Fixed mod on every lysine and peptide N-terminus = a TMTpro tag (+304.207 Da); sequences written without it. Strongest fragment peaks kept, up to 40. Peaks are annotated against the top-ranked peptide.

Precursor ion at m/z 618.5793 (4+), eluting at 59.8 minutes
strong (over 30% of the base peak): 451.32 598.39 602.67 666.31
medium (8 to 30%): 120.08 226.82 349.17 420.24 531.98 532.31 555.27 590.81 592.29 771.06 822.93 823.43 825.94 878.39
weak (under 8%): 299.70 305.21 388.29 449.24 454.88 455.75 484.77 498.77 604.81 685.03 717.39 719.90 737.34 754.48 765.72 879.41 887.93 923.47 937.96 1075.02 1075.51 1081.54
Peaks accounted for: 451.32 y1; 598.39 y2; 299.70 y2^2; 754.48 y4; 531.98 y12^3; 602.67 y14^3; 420.24 b1; 666.31 b3; 878.39 b5; 454.88 b9^3; 887.93 b14^2; 592.29 b14^3; 737.34 b11-17^2; 879.41 b14-17^2; 120.08 imm(F); 305.21 tag ion; 532.31 y12^3+i
Leading candidate: DMDPDRRGDAGLNGVFK
How sure: 0.99
Close rivals: none
PTMs: only the fixed ones | Chemical formula: C93[13C]14H173N27[15N]4O33S | Precursor mass error: -0.1 ppm | Explained intensity: 68% | Bond coverage: 8 of 16 | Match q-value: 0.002 | Protein: DNA-directed RNA polymerase subunit beta (rpoB, Q6MJ09) | Order not shown by the fragments: M2-D3, P4-D5, R6-D9, A10-N13

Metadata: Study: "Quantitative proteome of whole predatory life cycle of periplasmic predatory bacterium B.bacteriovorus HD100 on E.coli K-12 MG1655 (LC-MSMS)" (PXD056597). Sample source (organism): Bdellovibrio bacteriovorus HD100. Sample conditions: strain: HD100 and K-12 MG1655; material: cell pellet; genotype: wild type; medium: Ca/HEPES buffer. The sample was digested using trypsin. Measured on Orbitrap Fusion Lumos.